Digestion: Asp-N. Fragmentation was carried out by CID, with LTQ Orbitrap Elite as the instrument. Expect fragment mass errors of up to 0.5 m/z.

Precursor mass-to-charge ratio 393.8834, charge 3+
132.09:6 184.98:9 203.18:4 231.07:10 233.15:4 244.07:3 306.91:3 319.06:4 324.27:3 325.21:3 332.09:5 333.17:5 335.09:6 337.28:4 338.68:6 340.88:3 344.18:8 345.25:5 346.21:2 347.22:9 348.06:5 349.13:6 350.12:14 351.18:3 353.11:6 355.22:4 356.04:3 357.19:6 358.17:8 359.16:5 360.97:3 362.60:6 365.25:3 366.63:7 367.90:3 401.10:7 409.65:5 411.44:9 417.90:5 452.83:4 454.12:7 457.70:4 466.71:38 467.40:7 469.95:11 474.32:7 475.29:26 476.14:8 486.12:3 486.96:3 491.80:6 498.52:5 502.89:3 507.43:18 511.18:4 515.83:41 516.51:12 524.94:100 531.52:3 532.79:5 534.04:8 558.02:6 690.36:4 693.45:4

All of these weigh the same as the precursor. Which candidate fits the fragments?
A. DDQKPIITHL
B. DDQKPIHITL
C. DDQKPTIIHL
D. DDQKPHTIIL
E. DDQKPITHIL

B
The matched b and y ions number 12 for A, 16 for B, 11 for C, 13 for D and 12 for E.

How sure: 99%
Peak annotations: y1 132.09 | y2 233.15 | y6 693.45 | y6++ 347.22 | y7++ 411.44 | y8++ 475.29 | b2 231.07 | b9++ 524.94 | b9-H2O++ 515.83